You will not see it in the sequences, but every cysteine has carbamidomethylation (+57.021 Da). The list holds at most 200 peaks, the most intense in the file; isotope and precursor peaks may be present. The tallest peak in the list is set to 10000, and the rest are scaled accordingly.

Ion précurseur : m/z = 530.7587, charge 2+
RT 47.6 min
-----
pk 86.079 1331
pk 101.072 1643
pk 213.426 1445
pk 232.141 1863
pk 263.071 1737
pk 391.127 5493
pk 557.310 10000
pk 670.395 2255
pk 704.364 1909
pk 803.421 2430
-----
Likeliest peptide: M[Oxidation]DQLPLDGR [99%]
Mods: oxidation on M1
Formula: C43H73N13O16S
Monoisotopic mass: 1059.5019 Da
Precursor error: +0.9 ppm
Matched intensity: 76%
Bond coverage: 4 of 8
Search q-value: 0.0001
Peak labels: 101.072 (immonium Q), 232.141 (y(2)), 263.071 (b(2)), 391.127 (b(3)), 557.310 (y(5)), 670.395 (y(6))

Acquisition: Taxon: Microbacterium sp. The sample: strain: Viu2A. Protease: trypsin. Source instrument: Q Exactive HF.